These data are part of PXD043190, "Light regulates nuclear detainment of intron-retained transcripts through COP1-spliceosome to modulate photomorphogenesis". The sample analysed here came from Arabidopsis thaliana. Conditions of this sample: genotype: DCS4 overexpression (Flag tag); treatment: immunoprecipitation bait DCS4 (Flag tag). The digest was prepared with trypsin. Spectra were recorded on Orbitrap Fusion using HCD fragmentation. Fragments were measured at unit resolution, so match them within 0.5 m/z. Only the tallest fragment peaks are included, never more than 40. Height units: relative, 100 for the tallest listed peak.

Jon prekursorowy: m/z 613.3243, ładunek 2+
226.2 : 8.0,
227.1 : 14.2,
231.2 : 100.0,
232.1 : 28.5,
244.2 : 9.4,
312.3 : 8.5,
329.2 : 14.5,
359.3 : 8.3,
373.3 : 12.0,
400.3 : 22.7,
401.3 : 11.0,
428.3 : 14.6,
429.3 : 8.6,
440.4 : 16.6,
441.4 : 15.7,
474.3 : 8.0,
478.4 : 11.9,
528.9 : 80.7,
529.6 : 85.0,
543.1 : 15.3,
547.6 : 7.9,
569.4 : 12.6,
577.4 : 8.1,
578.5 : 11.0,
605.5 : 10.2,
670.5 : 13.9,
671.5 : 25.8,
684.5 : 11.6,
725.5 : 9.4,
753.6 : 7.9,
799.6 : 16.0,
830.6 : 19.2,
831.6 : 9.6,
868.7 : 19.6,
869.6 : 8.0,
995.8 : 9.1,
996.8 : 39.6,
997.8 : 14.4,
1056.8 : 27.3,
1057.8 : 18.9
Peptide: AAEGVKPVDKPD
Confidence in the match: confident
Calculated mass: 1224.6350 Da
Fragment assignments: y2 = 231.2, y3 = 359.3, y4 = 474.3, y6 = 670.5, b4 = 329.2, b5 = 428.3, b10 = 995.8, a3 = 244.2, a5 = 400.3